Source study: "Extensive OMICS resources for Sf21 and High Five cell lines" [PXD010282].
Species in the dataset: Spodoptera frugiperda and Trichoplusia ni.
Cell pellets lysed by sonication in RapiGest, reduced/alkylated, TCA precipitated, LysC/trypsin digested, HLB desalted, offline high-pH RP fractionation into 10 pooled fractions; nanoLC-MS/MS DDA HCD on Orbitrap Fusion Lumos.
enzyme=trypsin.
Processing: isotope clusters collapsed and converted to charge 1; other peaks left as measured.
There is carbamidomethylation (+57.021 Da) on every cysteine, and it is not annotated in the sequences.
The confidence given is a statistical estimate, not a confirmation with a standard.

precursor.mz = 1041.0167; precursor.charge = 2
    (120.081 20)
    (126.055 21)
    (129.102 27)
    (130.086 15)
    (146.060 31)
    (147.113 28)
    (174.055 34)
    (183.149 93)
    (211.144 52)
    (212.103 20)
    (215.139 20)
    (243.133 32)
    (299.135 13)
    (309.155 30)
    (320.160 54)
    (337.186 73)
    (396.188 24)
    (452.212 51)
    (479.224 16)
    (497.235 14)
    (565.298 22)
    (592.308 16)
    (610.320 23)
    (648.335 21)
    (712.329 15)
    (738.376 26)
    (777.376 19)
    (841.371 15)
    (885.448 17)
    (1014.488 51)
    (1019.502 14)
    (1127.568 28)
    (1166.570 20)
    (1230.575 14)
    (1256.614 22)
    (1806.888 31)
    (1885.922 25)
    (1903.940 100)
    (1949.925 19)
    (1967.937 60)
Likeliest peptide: IPPNSTLQFEIEM(+15.99)IDW(+3.99)K
Confidence in the match: fairly confident, 90%
Modifications: oxidation on M13 and oxidation to kynurenine on W16
Bonds covered: 11 of 16
Source protein: peptidylprolyl isomerase (LOC118269798, A0A2H1W3B0)
Position in protein: 106-122
Protein's organism: Spodoptera frugiperda
Order not fixed by the main ion series: P3-T6, L7-Q8, F9-E10
Peak assignments:
mz,ion
120.081,Imm-F
129.102,y1-H2O
130.086,y1-NH3
147.113,y1
183.149,a2
211.144,b2
212.103,int PN
215.139,int TL
243.133,int EI
299.135,int PNS
309.155,int PPN
320.160,y2-NH3
337.186,y2
396.188,int PPNS
452.212,y3
497.235,int PPNST
565.298,y4
592.308,b6-H2O
610.320,b6
648.335,y5-CH4SO
712.329,y5
777.376,y6-CH4SO
841.371,y6
1019.502,y8-CH4SO
1127.568,b10
1166.570,y9-CH4SO
1230.575,y9
1806.888,y15-CH4SO
1903.940,y16-CH4SO
1949.925,y16-H2O
1967.937,y16